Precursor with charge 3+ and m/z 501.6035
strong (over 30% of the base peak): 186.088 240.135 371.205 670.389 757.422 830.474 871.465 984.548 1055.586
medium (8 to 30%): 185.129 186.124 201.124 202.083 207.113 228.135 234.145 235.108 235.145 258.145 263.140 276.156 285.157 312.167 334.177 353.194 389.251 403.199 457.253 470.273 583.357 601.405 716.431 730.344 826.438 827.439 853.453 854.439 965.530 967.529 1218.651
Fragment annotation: y8 (871.465) | b2 (186.088) | y9 (984.548) | y10 (1055.586) | y7 (757.422) | y3 (371.205) | y6 (670.389) | internal YA (235.108) | y11 (1218.651) | internal YA-CO (207.113) | y4 (470.273) | y8-NH3 (854.439) | y9-NH3 (967.529) | internal VY-CO (235.145) | internal VY (263.140) | y5 (583.357) | internal VYA (334.177) | y2 (234.145) | b3 (285.157) | internal SL (201.124) | internal AL (185.129) | internal LN (228.135) | internal NS (202.083) | y3-H2O (353.194) | y8-H2O (853.453)
Candidates, best first:
- ANVYALNSSLVHSK, firm, 99%
Elemental formula: C66H107N19O21
Monoisotopic mass: 1501.7889 Da
Explained intensity: 66%
Bond coverage: 11 of 13
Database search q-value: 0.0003
Protein: Methionine--tRNA ligase, cytoplasmic (MES1, P00958)
Protein's organism: Saccharomyces cerevisiae
Observed mass: 1501.789 Da

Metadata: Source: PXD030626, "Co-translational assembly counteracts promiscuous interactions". The material is from Saccharomyces cerevisiae. Digestion protease: trypsin. Source instrument: Orbitrap Fusion Lumos. Charge deconvolution was applied to those fragments whose charge was readable.